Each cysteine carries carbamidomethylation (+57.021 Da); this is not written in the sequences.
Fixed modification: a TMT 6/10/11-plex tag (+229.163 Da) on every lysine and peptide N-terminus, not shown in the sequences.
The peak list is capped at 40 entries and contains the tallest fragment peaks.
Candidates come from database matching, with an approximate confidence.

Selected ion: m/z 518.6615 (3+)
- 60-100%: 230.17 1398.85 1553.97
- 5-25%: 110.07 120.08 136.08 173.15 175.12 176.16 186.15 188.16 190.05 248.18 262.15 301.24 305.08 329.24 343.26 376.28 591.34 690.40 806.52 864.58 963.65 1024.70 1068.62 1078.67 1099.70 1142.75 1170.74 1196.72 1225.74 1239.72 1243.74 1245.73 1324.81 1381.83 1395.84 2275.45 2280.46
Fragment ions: y1 = 376.28 | y3 = 864.58 | y4 = 963.65 | y5 = 1078.67 | y6 = 1225.74 | b1 = 329.24 | b3 = 591.34 | b4 = 690.40 | a1 = 301.24 | parent = 1553.97 | imm F = 120.08 | intact tag = 230.17
Matches:
  VFDVMKK (0.99)
PTMs: only the fixed ones
Elemental formula: C64[13C]12H127N12[15N]3O16S
Calculated monoisotopic mass: 1552.9620 Da
Share of listed intensity explained: 50%
Protein: Rho GTPase-activating protein 21 (ARHGAP21, Q5T5U3)
Residues: 1733-1739
Species: Homo sapiens
Measured neutral mass: 1552.963 Da
Order not fixed by the main ion series: M5-K6

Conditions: Taxon: Homo sapiens. Recorded for this sample: strain: iPSC line with NKX2-1 GFP and SFTPC tdTomato reporters; material: iPSC-derived alveolar epithelial type 2 cells; genotype: doxycycline-inducible KRAS G12D in AAVS1; extract: whole proteome; tmt mix: doxycycline vs vehicle. Digest: trypsin. Source instrument: Q Exactive HF-X. Note that fragments of known charge are reported as if singly charged.